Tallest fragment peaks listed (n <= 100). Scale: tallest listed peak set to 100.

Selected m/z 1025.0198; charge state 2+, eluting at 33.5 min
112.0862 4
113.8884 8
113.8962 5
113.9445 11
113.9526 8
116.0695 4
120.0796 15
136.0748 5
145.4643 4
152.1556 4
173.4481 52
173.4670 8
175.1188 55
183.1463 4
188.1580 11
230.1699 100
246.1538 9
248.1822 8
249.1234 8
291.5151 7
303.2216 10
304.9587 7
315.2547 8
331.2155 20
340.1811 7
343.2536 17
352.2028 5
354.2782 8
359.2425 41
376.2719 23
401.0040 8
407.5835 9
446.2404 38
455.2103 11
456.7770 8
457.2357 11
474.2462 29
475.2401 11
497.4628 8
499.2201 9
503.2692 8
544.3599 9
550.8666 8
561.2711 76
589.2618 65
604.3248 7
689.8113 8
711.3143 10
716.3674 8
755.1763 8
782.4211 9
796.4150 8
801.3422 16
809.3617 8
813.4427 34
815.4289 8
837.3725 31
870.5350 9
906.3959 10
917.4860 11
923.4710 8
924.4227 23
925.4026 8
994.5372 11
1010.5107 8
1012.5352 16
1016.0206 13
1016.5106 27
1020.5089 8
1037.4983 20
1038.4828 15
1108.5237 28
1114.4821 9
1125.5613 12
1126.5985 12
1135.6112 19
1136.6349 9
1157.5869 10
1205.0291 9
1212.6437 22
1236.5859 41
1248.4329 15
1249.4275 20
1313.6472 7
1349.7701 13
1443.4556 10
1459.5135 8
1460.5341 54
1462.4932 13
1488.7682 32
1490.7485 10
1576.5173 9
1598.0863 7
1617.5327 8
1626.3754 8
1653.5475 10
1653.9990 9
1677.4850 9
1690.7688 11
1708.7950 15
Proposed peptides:
1. (tmt)-TDDFESLAQPLEDIAR (confidence 99%)
Chemical formula: C86[13C]4H142N21[15N]O32 | Mass error: -0.7 ppm | Explained intensity: 46%
Peak labels:
  230.17 intact tag
  561.27 b3
  175.12 y1
  1236.59 b9
  359.24 y3
  446.24 b2
  813.44 y7
  1488.77 y13
  837.37 b5
  1108.52 b8
  1016.51 precursor-NH3++
  924.42 b6
  1212.64 y11
  331.22 b1
  1037.50 b7
  1012.54 y9
  120.08 imm F
  1016.02 precursor-H2O++
  455.21 PLED internal
  994.54 y9-H2O
  1690.77 b13
  457.24 y4-NH3
  303.22 a1
  906.40 b6-H2O
  246.15 y2
  923.47 y8-H2O
  796.42 y7-NH3
  112.09 imm R-NH3

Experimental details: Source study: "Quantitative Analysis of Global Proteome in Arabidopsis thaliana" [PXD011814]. Source organism: Arabidopsis thaliana. Liquid nitrogen grinding, urea lysis, TCA precipitation, trypsin digestion, TMT 6-plex labelling, high pH RP-HPLC into 18 fractions, nanoLC-MS/MS on Q Exactive with EASY-nLC 1000. The sample: material: seedling. Digest: trypsin. Recorded with HCD fragmentation (instrument: Q Exactive).